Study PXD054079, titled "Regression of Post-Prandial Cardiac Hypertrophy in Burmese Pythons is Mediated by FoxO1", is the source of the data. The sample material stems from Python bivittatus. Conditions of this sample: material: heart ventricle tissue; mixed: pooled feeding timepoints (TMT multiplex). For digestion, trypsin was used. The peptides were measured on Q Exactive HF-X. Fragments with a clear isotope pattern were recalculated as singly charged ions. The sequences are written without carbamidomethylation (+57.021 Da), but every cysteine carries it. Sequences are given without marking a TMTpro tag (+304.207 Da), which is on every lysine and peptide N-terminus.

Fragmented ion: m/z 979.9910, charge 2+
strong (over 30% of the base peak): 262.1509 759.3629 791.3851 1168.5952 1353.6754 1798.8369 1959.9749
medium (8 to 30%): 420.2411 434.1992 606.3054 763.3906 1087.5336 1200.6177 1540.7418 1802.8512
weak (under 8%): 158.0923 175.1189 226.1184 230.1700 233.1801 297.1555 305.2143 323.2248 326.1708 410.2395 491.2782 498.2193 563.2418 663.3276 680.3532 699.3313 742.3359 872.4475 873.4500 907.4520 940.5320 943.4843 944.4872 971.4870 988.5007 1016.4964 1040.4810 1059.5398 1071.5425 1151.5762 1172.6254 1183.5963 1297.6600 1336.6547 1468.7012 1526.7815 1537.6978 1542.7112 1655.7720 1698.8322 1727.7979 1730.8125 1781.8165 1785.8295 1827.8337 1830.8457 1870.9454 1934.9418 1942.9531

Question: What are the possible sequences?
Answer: DADGQPQALPVEGDSR (prob. 0.99)

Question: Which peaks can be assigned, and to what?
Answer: y(1)+ (175.12), y(2)+ (262.15), y(4)+ (434.20), y(5)+ (563.24), y(7)+ (759.36), y(8)+ (872.45), y(9)+ (943.48), y(10)+ (1071.54), y(11)+ (1168.60), y(13)+ (1353.68), y(14)+ (1468.70), b(1)+ (420.24), b(2)+ (491.28), b(3)+ (606.31), b(4)+ (663.33), b(5)+ (791.39), b(7)+ (1016.50), b(8)+ (1087.53), b(9)+ (1200.62), b(10)+ (1297.66), y(1)-NH3+ (158.09), y(7)-NH3+ (742.34), y(11)-NH3+ (1151.58), y(13)-NH3+ (1336.65), b(9)-NH3+ (1183.60), a(5)+ (763.39), a(7)+ (988.50), a(8)+ (1059.54), a(9)+ (1172.63), internal-QP (226.12), internal-PQA (297.16), internal-PVE (326.17), internal-PQAL (410.24), internal-PVEGD (498.22), whole tag (305.21)

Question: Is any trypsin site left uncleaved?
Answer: No site was missed.

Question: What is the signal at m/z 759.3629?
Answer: m/z 759.3629 = y(7)+; the last 7 residues (PVEGDSR), charge 1+.